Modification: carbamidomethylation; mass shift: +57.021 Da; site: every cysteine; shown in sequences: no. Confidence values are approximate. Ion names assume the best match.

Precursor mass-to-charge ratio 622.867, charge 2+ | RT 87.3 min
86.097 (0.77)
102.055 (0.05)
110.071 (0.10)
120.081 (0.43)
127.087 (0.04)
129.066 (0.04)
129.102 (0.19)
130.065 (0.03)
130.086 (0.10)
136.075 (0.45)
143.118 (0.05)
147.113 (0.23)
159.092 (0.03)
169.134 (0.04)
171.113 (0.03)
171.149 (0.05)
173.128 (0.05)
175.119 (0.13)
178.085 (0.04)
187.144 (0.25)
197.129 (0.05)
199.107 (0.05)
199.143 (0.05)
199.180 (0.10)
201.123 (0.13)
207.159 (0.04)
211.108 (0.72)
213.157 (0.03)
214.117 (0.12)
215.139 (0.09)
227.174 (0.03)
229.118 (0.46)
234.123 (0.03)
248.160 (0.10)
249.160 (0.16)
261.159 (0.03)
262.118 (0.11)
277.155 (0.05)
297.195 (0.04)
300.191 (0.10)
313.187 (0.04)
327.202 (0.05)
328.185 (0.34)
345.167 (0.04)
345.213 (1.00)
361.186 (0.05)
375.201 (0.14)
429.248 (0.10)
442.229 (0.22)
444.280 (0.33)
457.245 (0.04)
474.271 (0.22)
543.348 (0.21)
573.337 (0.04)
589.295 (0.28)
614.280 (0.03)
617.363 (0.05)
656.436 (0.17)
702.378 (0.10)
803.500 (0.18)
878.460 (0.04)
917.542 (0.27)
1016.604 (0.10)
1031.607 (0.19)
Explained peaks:
  147.113 y1 +K
  248.160 y2 +T
  345.213 y3 +P
  444.280 y4 +V
  543.348 y5 +V
  656.436 y6 +I
  803.500 y7 +F
  917.542 y8 +N
  1016.604 y9 +V
  229.118 b2 +(ac)-SV
  328.185 b3 +V
  442.229 b4 +N
  589.295 b5 +F
  702.378 b6 +I
  129.102 y1-H2O
  130.086 y1-NH3
  327.202 y3-H2O
  211.108 b2-H2O
  102.055 a1
  201.123 a2
  300.191 a3
  169.134 VP-CO internal
  171.113 PT-CO internal
  171.149 VV-CO internal
  197.129 VP internal
  199.107 PT internal
  199.143 VV internal
  213.157 IV internal
  214.117 VN internal
  234.123 NF-CO internal
  261.159 FI internal
  262.118 NF internal
  313.187 VVN internal
  361.186 VNF internal
  375.201 NFI internal
  474.271 VNFI internal
  86.097 imm L/I
  120.081 imm F
Proposed peptides:
1. (ac)-SVVNFIVVPTK (high)
Chemical formula: C59H97N13O16 | Calculated mass: 1243.7176 Da | Cleavages seen: 9 of 10 | From protein: sphinganine-1-phosphate aldolase (100124107, A0A7M7R414) | Location: 2-12 | Organism: Nasonia vitripennis | Measured neutral mass: 1243.719 Da

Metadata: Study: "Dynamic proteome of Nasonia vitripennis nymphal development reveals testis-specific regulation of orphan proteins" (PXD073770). Sample: Nasonia vitripennis. Digestion was done with trypsin. Data acquired on Q Exactive HF.